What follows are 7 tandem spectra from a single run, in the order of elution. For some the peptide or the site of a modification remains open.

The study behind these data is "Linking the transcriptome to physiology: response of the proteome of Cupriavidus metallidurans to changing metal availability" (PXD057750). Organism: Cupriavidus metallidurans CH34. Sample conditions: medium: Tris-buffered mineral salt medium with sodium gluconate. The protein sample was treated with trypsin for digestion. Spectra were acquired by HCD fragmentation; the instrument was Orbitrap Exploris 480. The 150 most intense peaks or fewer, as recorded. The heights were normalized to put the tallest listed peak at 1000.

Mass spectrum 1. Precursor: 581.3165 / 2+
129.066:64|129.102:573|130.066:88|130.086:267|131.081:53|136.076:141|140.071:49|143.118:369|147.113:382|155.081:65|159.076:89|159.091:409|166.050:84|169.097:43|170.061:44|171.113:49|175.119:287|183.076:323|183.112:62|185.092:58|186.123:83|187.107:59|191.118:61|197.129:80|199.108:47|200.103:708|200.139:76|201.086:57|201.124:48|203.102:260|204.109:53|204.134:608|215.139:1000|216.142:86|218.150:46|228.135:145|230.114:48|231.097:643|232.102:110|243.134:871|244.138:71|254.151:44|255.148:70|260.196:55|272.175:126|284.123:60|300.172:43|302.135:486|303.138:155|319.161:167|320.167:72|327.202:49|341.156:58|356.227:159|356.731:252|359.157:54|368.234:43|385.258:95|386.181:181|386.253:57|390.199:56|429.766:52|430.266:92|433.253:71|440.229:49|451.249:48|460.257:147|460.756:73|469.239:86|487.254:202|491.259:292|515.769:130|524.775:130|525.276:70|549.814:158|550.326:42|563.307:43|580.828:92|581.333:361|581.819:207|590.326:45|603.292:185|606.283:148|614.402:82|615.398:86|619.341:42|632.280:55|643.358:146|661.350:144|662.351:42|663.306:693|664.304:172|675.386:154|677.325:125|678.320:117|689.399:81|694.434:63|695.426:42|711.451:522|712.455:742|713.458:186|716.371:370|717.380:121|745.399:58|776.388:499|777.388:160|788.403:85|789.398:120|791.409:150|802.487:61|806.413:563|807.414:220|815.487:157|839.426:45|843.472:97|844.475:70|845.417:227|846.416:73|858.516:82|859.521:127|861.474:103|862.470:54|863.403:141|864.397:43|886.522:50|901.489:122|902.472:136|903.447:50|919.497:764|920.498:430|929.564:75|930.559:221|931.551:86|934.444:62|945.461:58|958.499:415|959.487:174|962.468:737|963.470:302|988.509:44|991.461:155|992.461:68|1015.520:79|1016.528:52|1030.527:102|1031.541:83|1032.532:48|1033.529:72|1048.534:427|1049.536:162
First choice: none found

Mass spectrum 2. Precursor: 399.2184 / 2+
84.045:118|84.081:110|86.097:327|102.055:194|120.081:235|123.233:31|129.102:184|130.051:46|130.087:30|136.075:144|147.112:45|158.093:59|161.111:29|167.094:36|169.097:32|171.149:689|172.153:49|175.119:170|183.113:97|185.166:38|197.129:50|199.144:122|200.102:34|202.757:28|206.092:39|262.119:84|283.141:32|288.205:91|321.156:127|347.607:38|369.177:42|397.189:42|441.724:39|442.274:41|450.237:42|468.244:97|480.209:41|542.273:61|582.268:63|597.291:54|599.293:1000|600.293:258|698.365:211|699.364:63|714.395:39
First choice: VVGGFYR (80%)
Annotated peaks: Imm-F (120.081), Imm-Y (136.075), y1-NH3 (158.093), a2 (171.149), a2 isotope (172.153), y1 (175.119), b2 (199.144), int GGF (262.119), y2-NH3 (321.156), y4 (542.273), y5-NH3 (582.268), y5 (599.293), y5 isotope (600.293), y6 (698.365), y6 isotope (699.364)

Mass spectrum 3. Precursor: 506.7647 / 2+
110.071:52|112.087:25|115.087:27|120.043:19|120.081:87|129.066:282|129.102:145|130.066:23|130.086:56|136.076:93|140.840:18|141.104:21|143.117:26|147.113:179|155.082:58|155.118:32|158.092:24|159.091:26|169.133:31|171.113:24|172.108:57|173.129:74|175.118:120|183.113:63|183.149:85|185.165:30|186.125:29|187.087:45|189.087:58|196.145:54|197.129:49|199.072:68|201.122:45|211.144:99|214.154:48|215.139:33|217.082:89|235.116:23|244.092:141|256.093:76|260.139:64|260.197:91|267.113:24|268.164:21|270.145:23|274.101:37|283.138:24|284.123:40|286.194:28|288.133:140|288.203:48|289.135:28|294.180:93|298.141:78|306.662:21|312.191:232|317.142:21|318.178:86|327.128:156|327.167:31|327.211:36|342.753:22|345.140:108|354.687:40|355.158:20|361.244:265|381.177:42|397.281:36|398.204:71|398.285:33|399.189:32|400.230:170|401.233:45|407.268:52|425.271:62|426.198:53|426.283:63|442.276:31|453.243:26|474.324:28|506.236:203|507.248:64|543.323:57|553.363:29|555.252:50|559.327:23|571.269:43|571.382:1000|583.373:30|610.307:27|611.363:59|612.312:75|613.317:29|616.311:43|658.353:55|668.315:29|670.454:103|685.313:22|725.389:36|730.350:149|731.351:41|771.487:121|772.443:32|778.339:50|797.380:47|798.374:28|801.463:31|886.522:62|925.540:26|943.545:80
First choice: TWLPDPQR (35%)
Annotated peaks: Imm-R-NH3 (112.087), y1-NH3 (158.092), Imm-W (159.091), y1 (175.118), a2 (260.139), b2 (288.133), b2 isotope (289.135), y5-NH3 2+ (298.141), y5 2+ (306.662), y6-NH3 2+ (354.687), y3 (400.230), y3 isotope (401.233), y5 (612.312), y5 isotope (613.317), y6 (725.389)

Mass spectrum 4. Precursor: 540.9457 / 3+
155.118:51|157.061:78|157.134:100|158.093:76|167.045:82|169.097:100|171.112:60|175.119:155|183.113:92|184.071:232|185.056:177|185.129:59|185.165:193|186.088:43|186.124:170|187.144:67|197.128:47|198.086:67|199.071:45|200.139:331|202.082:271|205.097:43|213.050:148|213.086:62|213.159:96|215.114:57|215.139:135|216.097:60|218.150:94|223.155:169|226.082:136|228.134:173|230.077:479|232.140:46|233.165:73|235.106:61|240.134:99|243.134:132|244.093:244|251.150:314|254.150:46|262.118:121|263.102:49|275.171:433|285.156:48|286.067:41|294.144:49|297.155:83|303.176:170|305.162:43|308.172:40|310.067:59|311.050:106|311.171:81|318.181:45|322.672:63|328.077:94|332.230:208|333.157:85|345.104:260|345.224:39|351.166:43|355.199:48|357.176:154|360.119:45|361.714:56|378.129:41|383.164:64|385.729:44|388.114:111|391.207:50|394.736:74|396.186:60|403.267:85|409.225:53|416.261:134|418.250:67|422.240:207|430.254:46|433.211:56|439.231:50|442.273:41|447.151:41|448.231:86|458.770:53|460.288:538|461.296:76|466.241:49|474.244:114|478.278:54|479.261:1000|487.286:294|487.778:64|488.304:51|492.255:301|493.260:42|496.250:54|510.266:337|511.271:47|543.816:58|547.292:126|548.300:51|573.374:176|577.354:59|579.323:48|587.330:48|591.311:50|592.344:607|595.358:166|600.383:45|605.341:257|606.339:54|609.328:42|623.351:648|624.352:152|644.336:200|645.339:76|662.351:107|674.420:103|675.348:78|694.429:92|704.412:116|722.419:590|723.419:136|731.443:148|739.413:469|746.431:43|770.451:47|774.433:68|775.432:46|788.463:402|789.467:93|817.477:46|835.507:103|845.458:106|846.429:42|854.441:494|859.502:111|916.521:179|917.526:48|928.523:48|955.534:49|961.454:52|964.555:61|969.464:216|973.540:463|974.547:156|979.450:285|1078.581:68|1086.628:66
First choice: no peptide assigned

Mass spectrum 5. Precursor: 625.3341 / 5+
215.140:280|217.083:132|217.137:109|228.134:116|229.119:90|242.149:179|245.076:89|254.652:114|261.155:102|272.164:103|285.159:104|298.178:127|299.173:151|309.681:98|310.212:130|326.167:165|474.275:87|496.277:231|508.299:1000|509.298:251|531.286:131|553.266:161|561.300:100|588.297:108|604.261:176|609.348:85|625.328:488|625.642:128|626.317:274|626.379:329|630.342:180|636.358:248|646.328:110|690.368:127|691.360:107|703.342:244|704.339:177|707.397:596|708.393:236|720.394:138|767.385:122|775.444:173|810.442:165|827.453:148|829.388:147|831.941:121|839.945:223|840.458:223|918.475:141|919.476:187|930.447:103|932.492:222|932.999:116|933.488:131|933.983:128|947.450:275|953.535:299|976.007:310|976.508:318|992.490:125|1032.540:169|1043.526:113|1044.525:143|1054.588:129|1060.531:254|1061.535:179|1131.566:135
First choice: not identified

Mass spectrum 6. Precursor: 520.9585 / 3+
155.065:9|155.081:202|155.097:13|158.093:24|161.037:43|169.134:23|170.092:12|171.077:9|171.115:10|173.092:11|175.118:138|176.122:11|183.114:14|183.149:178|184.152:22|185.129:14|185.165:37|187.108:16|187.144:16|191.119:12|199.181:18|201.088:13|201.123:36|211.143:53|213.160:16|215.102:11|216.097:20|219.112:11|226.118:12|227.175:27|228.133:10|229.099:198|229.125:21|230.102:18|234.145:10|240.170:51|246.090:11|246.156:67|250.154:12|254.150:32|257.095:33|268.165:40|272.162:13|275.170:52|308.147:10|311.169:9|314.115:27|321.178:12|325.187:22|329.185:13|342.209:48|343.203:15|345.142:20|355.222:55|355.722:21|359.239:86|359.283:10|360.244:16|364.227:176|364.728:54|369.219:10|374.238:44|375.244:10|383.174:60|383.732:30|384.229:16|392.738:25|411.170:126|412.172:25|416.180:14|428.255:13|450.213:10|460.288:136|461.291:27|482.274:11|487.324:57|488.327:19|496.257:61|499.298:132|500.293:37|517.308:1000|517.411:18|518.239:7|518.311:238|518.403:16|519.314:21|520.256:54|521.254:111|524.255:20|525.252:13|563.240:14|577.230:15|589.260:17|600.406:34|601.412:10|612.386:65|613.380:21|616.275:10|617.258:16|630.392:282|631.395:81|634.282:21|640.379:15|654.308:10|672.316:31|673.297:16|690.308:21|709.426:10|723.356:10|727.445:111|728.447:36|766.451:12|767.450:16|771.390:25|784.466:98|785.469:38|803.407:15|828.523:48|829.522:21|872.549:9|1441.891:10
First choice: FATENAVDLIIVGAK (90%)
Error: -1.4 ppm
Annotated peaks: a2 (191.119), y2-NH3 (201.123), b2 (219.112), y3 (275.170), y4 (374.238), y4 isotope (375.244), y5 (487.324), y5 isotope (488.327), b5 (563.240), y6 (600.406), y6 isotope (601.412), b6-H2O (616.275), b6-NH3 (617.258), b6 (634.282), y8 (828.523), y8 isotope (829.522)

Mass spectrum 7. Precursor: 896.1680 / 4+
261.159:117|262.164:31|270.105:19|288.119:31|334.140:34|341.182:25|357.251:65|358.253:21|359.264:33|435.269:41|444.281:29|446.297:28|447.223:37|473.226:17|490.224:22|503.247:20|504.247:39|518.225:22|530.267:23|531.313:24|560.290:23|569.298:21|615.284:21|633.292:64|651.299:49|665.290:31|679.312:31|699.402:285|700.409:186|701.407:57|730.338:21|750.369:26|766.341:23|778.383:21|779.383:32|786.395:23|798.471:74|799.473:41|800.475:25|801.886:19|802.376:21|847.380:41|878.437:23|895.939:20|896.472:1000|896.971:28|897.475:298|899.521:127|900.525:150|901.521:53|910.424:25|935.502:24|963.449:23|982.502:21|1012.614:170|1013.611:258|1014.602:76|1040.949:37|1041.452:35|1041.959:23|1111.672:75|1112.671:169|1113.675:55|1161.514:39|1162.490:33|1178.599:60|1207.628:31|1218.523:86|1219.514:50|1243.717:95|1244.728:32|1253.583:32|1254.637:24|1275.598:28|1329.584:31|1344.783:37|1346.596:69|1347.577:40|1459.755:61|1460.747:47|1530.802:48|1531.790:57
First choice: LLTEEIAHQTAFFGSGDYAALQGGPC(cam)HC(cam)DLFR (90%)
Error: -2.1 ppm
Annotated peaks: y3 (435.269), int LTEE (473.226), b10-NH3 2+ (560.290), y11-NH3 2+ (665.290), b6 (699.402), b6 isotope (700.409), b6 2nd isotope (701.407), y12 2+ (730.338), y6 (847.380), y19 2+ (1040.949), y19 2+ isotope (1041.452), y19 2+ 2nd isotope (1041.959), y9 (1161.514), b11 (1207.628), y10 (1218.523), y24-NH3 2+ (1329.584), y11 (1346.596)
Likely co-fragmented peptide: LFADTMVLTVPASSPIK (2+, m/z 895.49): b2 (261.159), y3 (357.251), b6 (679.312), b7 (778.383), y9 (899.521), y10 (1012.614), b15 (1530.802)